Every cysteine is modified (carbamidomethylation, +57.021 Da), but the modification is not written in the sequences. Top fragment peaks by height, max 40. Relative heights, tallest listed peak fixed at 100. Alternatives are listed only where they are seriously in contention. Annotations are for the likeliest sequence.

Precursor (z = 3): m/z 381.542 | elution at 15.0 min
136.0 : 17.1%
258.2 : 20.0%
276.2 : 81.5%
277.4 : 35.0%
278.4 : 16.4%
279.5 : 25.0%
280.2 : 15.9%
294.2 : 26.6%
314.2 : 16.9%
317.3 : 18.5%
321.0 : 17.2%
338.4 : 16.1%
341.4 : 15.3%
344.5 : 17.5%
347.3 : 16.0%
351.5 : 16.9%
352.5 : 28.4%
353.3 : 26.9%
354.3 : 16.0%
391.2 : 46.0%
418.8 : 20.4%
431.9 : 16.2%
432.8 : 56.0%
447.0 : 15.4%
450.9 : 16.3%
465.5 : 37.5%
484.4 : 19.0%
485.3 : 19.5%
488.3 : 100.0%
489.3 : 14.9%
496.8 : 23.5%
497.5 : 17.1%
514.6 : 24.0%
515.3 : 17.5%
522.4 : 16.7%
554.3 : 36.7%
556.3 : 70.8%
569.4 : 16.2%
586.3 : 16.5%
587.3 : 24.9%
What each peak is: 276.2 (y2); 488.3 (y4); 587.3 (y5); 294.2 (y5^2+); 450.9 (y8^2+); 485.3 (b4); 556.3 (b5); 258.2 (y2-H2O); 489.3 (y4 M+1)
Top candidate: NKIEAVDPEK
P(correct): 0.99
Explained intensity: 35% | Bonds covered: 5 of 9 | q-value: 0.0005 | Source protein: MLP-like protein 43 (MLP43, Q9SSK5) | Protein positions: 75-84 | Observed mass: 1141.604 Da | Residues the ladder does not order: N1-K2, I3-E4, D7-P8, E9-K10

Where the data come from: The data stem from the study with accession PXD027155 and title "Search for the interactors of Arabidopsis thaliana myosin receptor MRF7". Sample: Arabidopsis thaliana. Digestion of the proteins employed trypsin. Acquisition: CID on LTQ Orbitrap Velos. Fragment m/z values are accurate only to about 0.5.